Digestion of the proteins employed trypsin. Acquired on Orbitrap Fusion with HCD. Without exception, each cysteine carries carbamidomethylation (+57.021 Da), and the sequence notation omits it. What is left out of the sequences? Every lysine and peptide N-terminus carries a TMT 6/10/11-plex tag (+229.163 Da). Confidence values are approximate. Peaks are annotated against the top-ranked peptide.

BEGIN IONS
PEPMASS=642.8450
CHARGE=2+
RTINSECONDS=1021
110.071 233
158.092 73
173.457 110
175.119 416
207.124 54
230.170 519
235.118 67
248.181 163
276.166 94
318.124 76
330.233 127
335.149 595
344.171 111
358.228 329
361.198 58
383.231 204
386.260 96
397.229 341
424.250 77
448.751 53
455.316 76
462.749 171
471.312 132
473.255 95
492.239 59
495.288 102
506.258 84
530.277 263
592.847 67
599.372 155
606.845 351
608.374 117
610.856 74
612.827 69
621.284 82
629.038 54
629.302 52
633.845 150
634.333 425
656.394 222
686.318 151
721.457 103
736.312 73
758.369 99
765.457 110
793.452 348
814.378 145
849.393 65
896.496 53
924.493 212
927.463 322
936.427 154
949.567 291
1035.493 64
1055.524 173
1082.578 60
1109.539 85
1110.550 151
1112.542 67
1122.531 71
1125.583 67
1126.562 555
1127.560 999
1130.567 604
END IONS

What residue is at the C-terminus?
Arginine (R)

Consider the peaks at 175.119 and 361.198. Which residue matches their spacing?
gap=186.079; residue=tryptophan (W); residue mass=186.079

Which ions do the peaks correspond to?
y1 = 175.119, y2 = 361.198, y3 = 492.239, y4 = 629.302, y5 = 686.318, y6 = 814.378, y7 = 927.463, b1 = 358.228, b2 = 471.312, b3 = 599.372, b4 = 656.394, b5 = 793.452, b5^2+ = 397.229, b6 = 924.493, b6^2+ = 462.749, y1-17 = 158.092, y2-17 = 344.171, y5-17^2+ = 335.149, a1 = 330.233, a5 = 765.457, a6 = 896.496, precursor-18^2+ = 633.845, precursor-17^2+ = 634.333, int. MW = 318.124, imm(H) = 110.071, tag ion = 230.170

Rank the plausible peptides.
QLQGHMWR (confidence 99%)

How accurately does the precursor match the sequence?
The error is -0.4 ppm relative to the theoretical m/z of 642.8453.